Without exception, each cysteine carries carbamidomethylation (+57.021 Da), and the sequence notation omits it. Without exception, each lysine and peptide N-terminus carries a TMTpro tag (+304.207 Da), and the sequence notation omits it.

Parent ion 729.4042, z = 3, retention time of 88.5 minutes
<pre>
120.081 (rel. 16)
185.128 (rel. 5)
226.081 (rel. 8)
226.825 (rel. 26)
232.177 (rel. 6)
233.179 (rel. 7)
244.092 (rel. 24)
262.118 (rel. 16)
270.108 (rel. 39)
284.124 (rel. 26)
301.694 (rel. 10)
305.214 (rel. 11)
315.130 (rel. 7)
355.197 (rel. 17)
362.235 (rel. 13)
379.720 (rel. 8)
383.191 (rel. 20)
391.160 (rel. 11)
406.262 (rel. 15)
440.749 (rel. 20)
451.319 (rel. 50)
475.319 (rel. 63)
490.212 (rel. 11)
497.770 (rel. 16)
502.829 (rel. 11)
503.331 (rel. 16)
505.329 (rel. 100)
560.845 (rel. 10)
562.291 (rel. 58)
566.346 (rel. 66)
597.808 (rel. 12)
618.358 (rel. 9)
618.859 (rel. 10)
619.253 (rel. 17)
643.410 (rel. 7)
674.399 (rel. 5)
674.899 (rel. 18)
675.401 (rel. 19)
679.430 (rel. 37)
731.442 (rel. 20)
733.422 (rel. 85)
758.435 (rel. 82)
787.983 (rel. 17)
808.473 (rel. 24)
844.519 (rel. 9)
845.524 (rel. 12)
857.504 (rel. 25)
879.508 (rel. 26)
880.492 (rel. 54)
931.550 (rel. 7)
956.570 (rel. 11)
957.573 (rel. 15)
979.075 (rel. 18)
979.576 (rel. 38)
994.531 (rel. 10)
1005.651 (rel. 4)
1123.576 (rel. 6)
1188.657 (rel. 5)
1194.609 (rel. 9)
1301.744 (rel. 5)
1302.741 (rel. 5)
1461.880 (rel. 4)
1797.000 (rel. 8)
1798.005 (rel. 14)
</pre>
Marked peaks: y1 +K = 451.319, y2 +N(deam) = 566.346, y3 +L = 679.430, y4 +E = 808.473, y5 +A = 879.508, b1 +T = 406.262, b2 +V = 505.329, b4 +PM = 733.422, b5 +F = 880.492, b6 +N = 994.531, b7 +E = 1123.576, b8 +A = 1194.609, int. NEA = 315.130, int. FNE = 391.160, int. PMFN = 490.212, int. PMFNE = 619.253, imm. F = 120.081, tag ion = 305.214
Assignment: TVPMFNEALAELN(deam)K (confident, 99%)
Formula: C86[13C]14H162N18[15N]4O29S
Bond coverage: 12 of 13
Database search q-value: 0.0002
Order not fixed by the main ion series: P3-M4

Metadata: Protease used: trypsin. Instrument used: Orbitrap Fusion Lumos.